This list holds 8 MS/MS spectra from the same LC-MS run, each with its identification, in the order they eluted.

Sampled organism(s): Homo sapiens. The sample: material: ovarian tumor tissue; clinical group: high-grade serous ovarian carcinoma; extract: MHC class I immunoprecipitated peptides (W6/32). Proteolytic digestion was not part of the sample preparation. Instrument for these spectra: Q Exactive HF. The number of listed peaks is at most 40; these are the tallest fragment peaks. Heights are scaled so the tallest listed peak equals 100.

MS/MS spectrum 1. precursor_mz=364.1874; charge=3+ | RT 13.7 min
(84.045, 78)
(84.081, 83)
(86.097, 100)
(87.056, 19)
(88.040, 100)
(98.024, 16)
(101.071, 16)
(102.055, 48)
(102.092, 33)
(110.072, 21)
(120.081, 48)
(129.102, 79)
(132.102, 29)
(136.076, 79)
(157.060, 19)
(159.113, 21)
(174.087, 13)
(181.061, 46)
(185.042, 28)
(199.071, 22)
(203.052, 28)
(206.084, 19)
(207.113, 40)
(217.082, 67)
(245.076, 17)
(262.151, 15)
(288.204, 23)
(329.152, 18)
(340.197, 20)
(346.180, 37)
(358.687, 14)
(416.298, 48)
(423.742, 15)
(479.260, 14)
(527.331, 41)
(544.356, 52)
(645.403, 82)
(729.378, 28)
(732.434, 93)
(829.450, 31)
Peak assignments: 132.102: y1 +L, 288.204: y2 +R, 416.298: y3 +K, 544.356: y4 +Q, 645.403: y5 +T, 732.434: y6 +S, 423.742: y7(2+) +N, 245.076: b2 +DE, 527.331: y4-NH3, 829.450: y7-NH3, 479.260: y8-H2O(2+), 88.040: a1, 217.082: a2, 84.045: imm(E-H2O), 84.081: imm(K-NH3), 86.097: imm(L/I), 87.056: imm(N), 101.071: imm(Q), 102.055: imm(E)
Top hit: DENSTQKRL
Conf.: 0.99
Lower-ranked matches: none found
Precursor error: -1.0 ppm | Cleavages seen: 7 of 8 | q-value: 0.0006 | Source protein: WD repeat-containing protein 3 (WDR3, Q9UNX4)

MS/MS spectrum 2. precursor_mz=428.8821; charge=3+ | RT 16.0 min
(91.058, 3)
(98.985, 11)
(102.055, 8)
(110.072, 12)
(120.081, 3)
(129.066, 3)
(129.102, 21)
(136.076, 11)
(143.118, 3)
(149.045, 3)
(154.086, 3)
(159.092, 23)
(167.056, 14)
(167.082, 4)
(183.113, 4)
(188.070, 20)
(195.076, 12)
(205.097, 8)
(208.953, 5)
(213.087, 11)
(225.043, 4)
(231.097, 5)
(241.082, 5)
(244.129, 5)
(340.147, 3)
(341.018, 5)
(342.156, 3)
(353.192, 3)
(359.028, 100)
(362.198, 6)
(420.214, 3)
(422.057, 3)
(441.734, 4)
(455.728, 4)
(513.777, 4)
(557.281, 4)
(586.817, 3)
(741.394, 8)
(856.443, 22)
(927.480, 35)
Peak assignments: 205.097: y1 +W, 342.156: y2 +H, 557.281: y4 +KS, 927.480: y8, 513.777: y9(2+) +V, 856.443: b8, 455.728: y8-NH3(2+), 241.082: b2-H2O, 340.147: b3-H2O, 420.214: b8-NH3(2+), 102.055: a1, 231.097: a2, 353.192: int(KSH), 110.072: imm(H), 159.092: imm(W)
Top hit: EEVANGKKSHW
Conf.: 0.99
Lower-ranked matches: none found
Precursor error: -1.1 ppm | Cleavages seen: 6 of 10 | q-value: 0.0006 | Source protein: CCR4-NOT transcription complex subunit 6-like (CNOT6L, Q96LI5)

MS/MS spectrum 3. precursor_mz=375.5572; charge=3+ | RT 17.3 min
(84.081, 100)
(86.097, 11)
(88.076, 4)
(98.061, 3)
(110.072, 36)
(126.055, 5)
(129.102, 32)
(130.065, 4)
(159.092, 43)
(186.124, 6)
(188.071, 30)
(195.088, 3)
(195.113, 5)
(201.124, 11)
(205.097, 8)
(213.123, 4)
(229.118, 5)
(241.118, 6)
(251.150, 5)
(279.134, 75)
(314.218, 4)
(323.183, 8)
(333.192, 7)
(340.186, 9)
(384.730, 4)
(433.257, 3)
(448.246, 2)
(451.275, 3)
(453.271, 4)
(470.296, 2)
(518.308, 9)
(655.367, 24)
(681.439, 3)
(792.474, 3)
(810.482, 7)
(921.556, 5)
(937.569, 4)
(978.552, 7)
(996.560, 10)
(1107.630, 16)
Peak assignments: 205.097: y1 +W, 333.192: y2 +K, 518.308: y4 +GK, 655.367: y5 +H, 384.730: y6(2+) +L, 996.560: y8 +EV, 470.296: b4, 792.474: b7 +HGK, 978.552: y8-H2O, 241.118: b2-NH3, 340.186: b3-NH3, 453.271: b4-NH3, 314.218: int(GKK), 323.183: int(HGK), 451.275: int(HGKK), 84.081: imm(K-NH3), 86.097: imm(L/I), 110.072: imm(H), 159.092: imm(W)
Top hit: KEVLHGKKW
Conf.: 0.99
Lower-ranked matches: none found
Precursor error: -0.4 ppm | Cleavages seen: 6 of 8 | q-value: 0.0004 | Source protein: Protein mono-ADP-ribosyltransferase PARP14 (PARP14, Q460N5)

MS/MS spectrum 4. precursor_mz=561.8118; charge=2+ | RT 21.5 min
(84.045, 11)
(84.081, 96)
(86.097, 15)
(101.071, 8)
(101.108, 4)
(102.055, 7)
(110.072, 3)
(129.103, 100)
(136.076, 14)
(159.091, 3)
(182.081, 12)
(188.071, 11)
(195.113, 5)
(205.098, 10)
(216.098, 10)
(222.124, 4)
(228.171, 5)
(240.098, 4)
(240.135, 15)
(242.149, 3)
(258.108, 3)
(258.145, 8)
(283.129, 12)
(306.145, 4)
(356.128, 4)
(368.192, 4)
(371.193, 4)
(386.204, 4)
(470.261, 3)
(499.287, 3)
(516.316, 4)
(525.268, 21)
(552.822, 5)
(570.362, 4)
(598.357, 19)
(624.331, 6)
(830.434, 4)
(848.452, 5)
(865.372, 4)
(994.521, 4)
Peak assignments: 182.081: y1 +Y, 283.129: y2 +T, 525.268: y4 +KN, 624.331: y5 +V, 994.521: y8 +EQL, 258.145: b2 +KE, 386.204: b3 +Q, 499.287: b4 +L, 598.357: b5 +V, 848.452: y7-NH3, 240.135: b2-H2O, 368.192: b3-H2O, 101.108: a1, 570.362: a5, 371.193: int(EQL), 470.261: int(EQLV), 84.045: imm(E-H2O), 84.081: imm(K-NH3), 86.097: imm(L/I), 101.071: imm(Q), 102.055: imm(E), 136.076: imm(Y)
Top hit: KEQLVKNTY
Conf.: 0.99
Lower-ranked matches: none found
Precursor error: +0.9 ppm | Cleavages seen: 7 of 8 | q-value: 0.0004 | Source protein: Kunitz-type protease inhibitor 2 (SPINT2, O43291)

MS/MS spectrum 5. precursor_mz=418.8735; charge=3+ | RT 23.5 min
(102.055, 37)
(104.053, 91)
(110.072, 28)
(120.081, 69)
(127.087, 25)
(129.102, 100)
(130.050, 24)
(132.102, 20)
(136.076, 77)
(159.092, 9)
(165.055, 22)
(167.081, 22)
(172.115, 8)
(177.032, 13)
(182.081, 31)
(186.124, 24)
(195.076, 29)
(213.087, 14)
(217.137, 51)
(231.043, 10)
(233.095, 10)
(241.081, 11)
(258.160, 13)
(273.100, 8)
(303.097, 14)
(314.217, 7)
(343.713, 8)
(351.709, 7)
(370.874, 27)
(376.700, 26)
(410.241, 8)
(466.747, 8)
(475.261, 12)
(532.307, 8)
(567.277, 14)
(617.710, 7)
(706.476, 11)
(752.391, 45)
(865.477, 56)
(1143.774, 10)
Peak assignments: 182.081: y1 +Y, 567.277: y4 +KQE, 752.391: y6 +GK, 376.700: y6(2+), 865.477: y7 +L, 241.081: b2-H2O, 102.055: a1, 314.217: int(GKK), 104.053: imm(M), 136.076: imm(Y)
Top hit: EEMLGKKQEY
Conf.: 0.90
Lower-ranked matches: none found
Precursor error: +2.0 ppm | Cleavages seen: 4 of 9 | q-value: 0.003 | Source protein: Charged multivesicular body protein 4c (CHMP4C, Q96CF2)

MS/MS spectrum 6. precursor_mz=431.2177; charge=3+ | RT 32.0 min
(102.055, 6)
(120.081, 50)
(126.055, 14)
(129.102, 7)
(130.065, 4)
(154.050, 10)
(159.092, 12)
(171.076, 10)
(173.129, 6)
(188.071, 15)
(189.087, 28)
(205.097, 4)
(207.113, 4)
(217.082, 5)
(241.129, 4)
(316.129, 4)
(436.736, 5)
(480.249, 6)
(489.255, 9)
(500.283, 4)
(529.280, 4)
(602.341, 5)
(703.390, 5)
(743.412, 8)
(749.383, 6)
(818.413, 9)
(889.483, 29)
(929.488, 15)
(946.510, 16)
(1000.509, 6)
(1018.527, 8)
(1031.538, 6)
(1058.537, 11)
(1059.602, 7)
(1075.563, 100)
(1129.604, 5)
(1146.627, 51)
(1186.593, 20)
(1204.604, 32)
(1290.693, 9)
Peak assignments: 205.097: y1 +W, 489.255: y3 +RQ, 602.341: y4 +L, 703.390: y5 +T, 818.413: y6 +D, 1075.563: y8 +TR, 1204.604: y9 +E, 217.082: b2 +SE, 480.249: b8(2+), 316.129: y2-NH3, 1058.537: y8-NH3, 529.280: y8-H2O(2+), 1186.593: y9-H2O, 189.087: a2, 102.055: imm(E), 159.092: imm(W)
Top hit: SETRDTLRQW
Conf.: 0.99
Lower-ranked matches: none found
Precursor error: -0.3 ppm | Cleavages seen: 8 of 9 | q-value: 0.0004 | Source protein: Ras and Rab interactor 2 (RIN2, Q8WYP3)

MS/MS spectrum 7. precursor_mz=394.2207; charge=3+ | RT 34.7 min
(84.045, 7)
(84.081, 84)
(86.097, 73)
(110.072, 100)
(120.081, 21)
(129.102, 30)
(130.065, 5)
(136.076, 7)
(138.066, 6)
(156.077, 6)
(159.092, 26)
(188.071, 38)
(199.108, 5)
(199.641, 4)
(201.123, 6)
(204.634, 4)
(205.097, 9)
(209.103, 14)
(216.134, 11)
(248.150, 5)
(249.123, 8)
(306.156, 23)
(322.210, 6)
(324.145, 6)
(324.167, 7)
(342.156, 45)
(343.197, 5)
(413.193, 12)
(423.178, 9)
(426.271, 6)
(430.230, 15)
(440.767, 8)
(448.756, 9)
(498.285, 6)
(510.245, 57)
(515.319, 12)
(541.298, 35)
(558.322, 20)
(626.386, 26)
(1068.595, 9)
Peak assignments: 205.097: y1 +W, 342.156: y2 +H, 413.193: y3 +A, 510.245: y4 +P, 216.134: b2 +KS, 558.322: b5 +KVD, 324.145: y2-H2O, 199.108: b2-NH3, 426.271: b4-NH3, 541.298: b5-NH3, 209.103: int(AH), 306.156: int(PAH), 343.197: int(KVD), 430.230: int(SKVD), 84.081: imm(K-NH3), 86.097: imm(L/I), 110.072: imm(H), 159.092: imm(W)
Top hit: KSKVDIPAHW
Conf.: 0.99
Lower-ranked matches: none found
Precursor error: +0.2 ppm | Cleavages seen: 6 of 9 | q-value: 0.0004 | Source protein: Protein mono-ADP-ribosyltransferase PARP14 (PARP14, Q460N5)

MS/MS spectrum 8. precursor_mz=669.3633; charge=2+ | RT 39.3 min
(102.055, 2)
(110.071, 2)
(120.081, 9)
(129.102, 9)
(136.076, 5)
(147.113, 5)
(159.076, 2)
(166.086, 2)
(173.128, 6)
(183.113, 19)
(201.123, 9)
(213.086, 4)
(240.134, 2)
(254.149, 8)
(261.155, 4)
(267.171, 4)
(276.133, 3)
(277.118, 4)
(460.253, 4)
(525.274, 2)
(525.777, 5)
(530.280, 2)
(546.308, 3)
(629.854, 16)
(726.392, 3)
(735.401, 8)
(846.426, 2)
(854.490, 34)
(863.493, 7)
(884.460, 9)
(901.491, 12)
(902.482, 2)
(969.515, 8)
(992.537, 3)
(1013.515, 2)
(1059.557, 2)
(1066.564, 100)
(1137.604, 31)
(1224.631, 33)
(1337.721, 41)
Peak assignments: 166.086: y1 +F, 726.392: y5, 854.490: y6 +K, 969.515: y7 +D, 1066.564: y8 +P, 1137.604: y9 +A, 1224.631: y10 +S, 201.123: b2 +IS, 276.133: y2-H2O, 277.118: y2-NH3, 525.274: y8-NH3(2+), 183.113: b2-H2O, 254.149: b3-H2O, 173.128: a2, 1337.721: p, 159.076: int(SA), 213.086: int(PD), 120.081: imm(F), 136.076: imm(Y)
Top hit: ISAPDKRIYQF
Conf.: 0.99
Lower-ranked matches: none found
Precursor error: -1.4 ppm | Cleavages seen: 7 of 10 | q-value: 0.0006 | Source protein: Src kinase-associated phosphoprotein 2 (SKAP2, O75563)